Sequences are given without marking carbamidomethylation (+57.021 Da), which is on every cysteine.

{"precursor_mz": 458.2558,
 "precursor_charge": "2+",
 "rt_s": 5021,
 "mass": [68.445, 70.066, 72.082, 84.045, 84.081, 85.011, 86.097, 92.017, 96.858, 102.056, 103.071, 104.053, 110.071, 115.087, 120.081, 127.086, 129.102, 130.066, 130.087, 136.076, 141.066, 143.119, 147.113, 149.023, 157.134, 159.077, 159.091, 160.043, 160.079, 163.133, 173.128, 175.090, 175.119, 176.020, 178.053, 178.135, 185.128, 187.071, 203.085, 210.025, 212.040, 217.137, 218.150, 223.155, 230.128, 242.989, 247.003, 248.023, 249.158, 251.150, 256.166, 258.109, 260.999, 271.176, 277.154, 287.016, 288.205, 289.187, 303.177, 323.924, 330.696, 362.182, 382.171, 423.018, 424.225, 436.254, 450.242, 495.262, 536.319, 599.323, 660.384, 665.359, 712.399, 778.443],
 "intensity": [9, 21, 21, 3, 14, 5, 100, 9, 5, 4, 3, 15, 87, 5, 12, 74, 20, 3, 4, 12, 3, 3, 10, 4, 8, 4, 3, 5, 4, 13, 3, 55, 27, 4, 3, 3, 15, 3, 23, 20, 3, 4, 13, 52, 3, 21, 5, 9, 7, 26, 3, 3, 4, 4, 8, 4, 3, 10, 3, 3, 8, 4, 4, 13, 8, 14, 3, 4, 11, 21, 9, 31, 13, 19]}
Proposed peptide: HIETFLR
Confidence: confident
Close rivals: none in contention
Modifications: none
Error: -0.4 ppm
Explained intensity: 39%
Bonds covered: 5 of 6
Protein's organism: Pseudomonas aeruginosa
Fragment matches: imm L/I at 86.10, imm H at 110.07, a2 at 223.16, y5 at 665.36, y1 at 175.12, b2 at 251.15, y6 at 778.44, imm F at 120.08, y4 at 536.32, imm E at 102.06, y2-NH3 at 271.18, b3-H2O at 362.18, y2 at 288.21, imm E-H2O at 84.05

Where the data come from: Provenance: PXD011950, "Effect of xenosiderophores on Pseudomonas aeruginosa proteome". Derived from Pseudomonas aeruginosa PAO1. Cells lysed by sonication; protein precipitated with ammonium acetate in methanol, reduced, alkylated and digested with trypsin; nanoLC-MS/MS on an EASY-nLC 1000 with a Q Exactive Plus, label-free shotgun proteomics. Sample details: strain: PAO1; material: cell lysate; medium: iron-starvation medium. Digested with trypsin.